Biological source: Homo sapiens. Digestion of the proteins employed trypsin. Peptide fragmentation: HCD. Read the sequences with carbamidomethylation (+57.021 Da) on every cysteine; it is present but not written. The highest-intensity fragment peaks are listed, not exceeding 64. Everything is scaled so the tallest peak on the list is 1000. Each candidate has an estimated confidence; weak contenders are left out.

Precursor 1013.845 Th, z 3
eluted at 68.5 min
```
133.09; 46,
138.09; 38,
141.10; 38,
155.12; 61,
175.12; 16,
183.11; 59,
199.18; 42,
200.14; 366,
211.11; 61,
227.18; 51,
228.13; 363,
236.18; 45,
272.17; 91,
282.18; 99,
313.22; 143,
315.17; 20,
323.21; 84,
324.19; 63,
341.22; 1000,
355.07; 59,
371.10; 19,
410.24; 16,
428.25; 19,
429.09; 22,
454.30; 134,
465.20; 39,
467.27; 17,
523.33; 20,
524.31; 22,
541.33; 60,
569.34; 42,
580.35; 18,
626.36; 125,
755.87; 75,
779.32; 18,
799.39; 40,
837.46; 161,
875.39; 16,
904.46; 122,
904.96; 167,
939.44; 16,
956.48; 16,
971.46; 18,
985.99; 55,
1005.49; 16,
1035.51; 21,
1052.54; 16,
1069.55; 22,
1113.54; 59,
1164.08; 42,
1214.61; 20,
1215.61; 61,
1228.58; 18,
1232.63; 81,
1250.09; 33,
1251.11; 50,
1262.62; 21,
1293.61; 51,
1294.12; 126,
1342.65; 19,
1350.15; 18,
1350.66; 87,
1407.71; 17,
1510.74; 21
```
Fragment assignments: 175.12: y1+ | 199.18: internal LL-CO | 200.14: a2+ | 211.11: b2-NH3+ | 227.18: internal LL | 228.13: b2+ | 272.17: y2+ | 313.22: a3+ | 323.21: b3-H2O+ | 324.19: b3-NH3+ | 341.22: b3+ | 454.30: b4+ | 523.33: b5-H2O+ | 524.31: b5-NH3+ | 541.33: b5+ | 569.34: y5+ | 580.35: b6-H2O+ | 626.36: y6+ | 755.87: y14++ | 799.39: y15++ | 837.46: y8+ | 904.46: y17++ | 904.96: y17++ M+1 | 939.44: b9-NH3+ | 956.48: b9+ | 985.99: y18++ | 1052.54: b10-NH3+ | 1069.55: b10+ | 1113.54: y10+ | 1164.08: y21++ | 1214.61: b11-H2O+ | 1215.61: b11-NH3+ | 1228.58: y11+ | 1232.63: b11+ | 1250.09: y23++ | 1293.61: y24++ | 1350.15: y25++ | 1510.74: y14+
Rank 1: NLLLSGDNELYPLSPGKDM[Oxidation]EPNGPSLPR, firm
PTMs: oxidation on M19 | Protein match: Oxysterol-binding protein-related protein 5 (OSBPL5, Q9H0X9) | Position in protein: 31-58 | Taxon: Homo sapiens | Measured neutral mass: 3038.513 Da | Order not fixed by the main ion series: N1-L2, G6-D7, N8-E9, P12-L13, P15-K17, M19-E20, P21-N22, P24-L26